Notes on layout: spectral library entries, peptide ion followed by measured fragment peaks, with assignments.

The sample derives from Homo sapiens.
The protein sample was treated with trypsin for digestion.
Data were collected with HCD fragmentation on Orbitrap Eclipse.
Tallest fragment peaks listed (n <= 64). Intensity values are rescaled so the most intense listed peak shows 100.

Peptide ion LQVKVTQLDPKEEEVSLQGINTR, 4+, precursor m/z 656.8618
129.103 13,
136.076 21,
173.129 10,
175.120 11 y1,
181.529 13,
187.145 12,
201.125 13,
242.152 21 b2,
308.677 37,
335.688 10 y6-H2O++,
352.195 12,
390.214 13 y3,
418.245 14,
459.251 16,
480.223 10,
491.782 19,
503.298 10 y4,
519.294 19,
560.321 82 y5,
572.337 20,
573.325 11,
616.347 99,
633.326 21,
653.337 17,
653.588 13,
671.356 25 y6-NH3,
685.395 29,
688.380 65 y6,
703.383 40,
740.377 15,
741.892 10,
756.462 22,
792.418 11,
797.494 10 b7,
799.404 11,
801.461 11 y7,
806.419 100,
816.463 10,
819.449 18 b14++,
819.945 26 b14++ iso1,
844.413 16,
844.917 22,
847.445 11,
848.442 14,
862.963 45,
885.498 19,
888.488 11 y8,
892.463 11,
897.471 85,
900.951 18,
903.491 34 b16-H2O++,
904.511 10,
906.477 67,
912.495 13 b16++,
913.009 11,
949.018 12,
963.019 47,
982.558 36,
984.546 13,
987.450 16,
997.531 19,
1006.532 25,
1025.609 33 b9,
1410.749 13
Certainty: confident

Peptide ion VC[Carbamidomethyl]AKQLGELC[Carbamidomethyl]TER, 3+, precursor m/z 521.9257
117.102 23,
119.225 7,
124.273 6,
126.403 8,
129.102 23,
157.338 8,
175.119 24 y1,
181.530 21,
192.758 9,
226.943 9,
232.110 16 a2,
260.107 31 b2,
263.584 10,
328.197 14 int(AKQ),
360.171 11 int(C[Carbamidomethyl]AK),
379.205 11 b7++,
405.211 47 y3,
528.144 10,
565.242 100 y4,
587.302 17 b5,
617.316 31 y10++,
652.835 25 y11++,
678.326 71 y5,
724.344 32 y12-NH3++,
732.853 73 y12++,
787.386 14,
807.375 15 y6,
864.392 88 y7,
886.440 33 b8,
977.475 42 y8,
1105.530 34 y9
Certainty: confident

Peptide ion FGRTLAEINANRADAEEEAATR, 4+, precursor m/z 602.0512
110.072 11,
120.081 13 Imm-F,
129.103 11,
136.077 9,
173.129 7,
175.120 9 y1,
215.140 10 int(TL),
219.117 6,
252.112 7,
274.174 11,
276.170 12 y2,
347.208 26 y3,
353.185 11,
388.213 12 b7++,
418.245 48 y4,
424.220 9,
430.757 7,
472.738 9,
479.747 7,
487.746 7,
547.289 31 y5,
585.250 7,
632.346 14,
642.298 8,
646.374 16 b6,
653.841 10,
666.817 16 y12++,
667.719 6,
676.335 30 y6,
693.330 10 y13-H2O++,
702.339 38 y13++,
707.356 12,
710.320 11,
747.413 8,
750.354 13 y14-H2O++,
750.850 15 y14-NH3++,
757.398 7,
759.359 86 y14++,
763.385 18,
764.846 17,
765.397 37 b14++,
772.346 7,
775.417 100 b7,
800.923 21 b15++,
803.726 8,
808.379 8,
815.901 24 y15++,
816.894 7,
834.424 25,
851.442 11,
856.439 7 b16-H2O++,
865.444 48 b16++,
869.372 13,
876.414 9 y8,
877.402 6,
888.506 13 b8,
916.463 8,
929.968 28 b17++,
958.479 14,
962.476 9,
974.479 7,
994.476 9,
994.992 11,
1002.427 11
Certainty: confident

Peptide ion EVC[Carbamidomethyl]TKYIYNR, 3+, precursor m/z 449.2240
115.086 12,
129.102 8,
133.043 4 Imm-C(cam),
136.075 8 Imm-Y,
157.060 1,
175.119 10 y1,
183.113 12,
198.124 12,
201.123 6 a2,
209.092 2,
211.108 1 b2-H2O,
226.118 33,
227.102 2,
229.128 1,
230.114 2,
230.150 3,
236.629 6,
246.156 27,
262.085 2,
266.151 2,
272.136 2 y2-NH3,
283.140 3,
289.162 4 y2,
298.139 2,
309.156 7,
311.170 2,
327.166 13,
371.139 2 b3-H2O,
375.199 2,
380.229 3,
381.177 2,
382.210 2,
382.707 2,
390.178 2,
391.712 9,
398.241 2,
408.224 6,
409.216 2,
426.235 4,
428.737 2 y6++,
431.725 2,
435.199 2 y3-NH3,
440.238 8,
440.732 13,
452.225 21 y3,
455.225 11,
472.189 2 b4-H2O,
472.252 50,
479.263 1 y7++,
550.764 2 y8-NH3++,
559.275 5 y8++,
565.309 8 y4,
571.319 18,
628.340 3,
654.358 2,
672.367 100,
728.372 15 y5,
745.332 3,
763.344 5 b6-H2O,
765.386 2,
782.413 6,
783.400 19,
800.425 37,
856.467 4 y6
Certainty: confident